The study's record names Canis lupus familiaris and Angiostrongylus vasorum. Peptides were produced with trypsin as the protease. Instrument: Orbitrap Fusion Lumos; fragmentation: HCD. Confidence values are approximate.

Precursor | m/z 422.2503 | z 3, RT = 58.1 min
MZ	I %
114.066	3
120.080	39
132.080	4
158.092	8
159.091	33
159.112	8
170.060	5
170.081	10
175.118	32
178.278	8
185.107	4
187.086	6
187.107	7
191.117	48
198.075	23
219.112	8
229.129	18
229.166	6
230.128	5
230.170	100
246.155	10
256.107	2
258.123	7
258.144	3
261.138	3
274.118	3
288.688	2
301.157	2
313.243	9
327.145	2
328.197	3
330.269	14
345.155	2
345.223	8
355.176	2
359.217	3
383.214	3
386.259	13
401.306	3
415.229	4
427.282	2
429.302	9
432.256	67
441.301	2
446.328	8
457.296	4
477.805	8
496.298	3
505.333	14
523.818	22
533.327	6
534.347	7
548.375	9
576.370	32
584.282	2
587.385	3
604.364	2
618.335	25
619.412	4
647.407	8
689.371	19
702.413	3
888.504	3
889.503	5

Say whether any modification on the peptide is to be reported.
Yes. What should be reported: a TMT 6/10/11-plex tag on K3.

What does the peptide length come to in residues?
Residue count: 9.

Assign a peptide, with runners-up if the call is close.
* AFK(tmt)AWSVAR 0.99

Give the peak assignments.
120.080: F immonium | 158.092: y1-NH3 | 159.091: W immonium | 159.112: SV-CO internal | 175.118: y1 | 187.107: SV internal | 191.117: a2 | 219.112: b2 | 229.129: y2-NH3 | 230.128: AW-CO internal | 230.170: whole tag | 246.155: y2 | 256.107: WS-H2O internal | 258.123: AW internal | 258.144: SVA internal | 274.118: WS internal | 288.688: b3 2+ | 301.157: y5-NH3 2+ | 327.145: AWS-H2O internal | 328.197: y3-NH3 | 345.155: AWS internal | 345.223: y3 | 401.306: K(tmt)A-CO internal | 415.229: y4-NH3 | 429.302: K(tmt)A internal | 432.256: y4 | 505.333: FK(tmt) internal | 523.818: y7 2+ | 548.375: a3 | 576.370: b3 | 618.335: y5 | 619.412: a4 | 647.407: b4 | 689.371: y6 | 702.413: K(tmt)AWS internal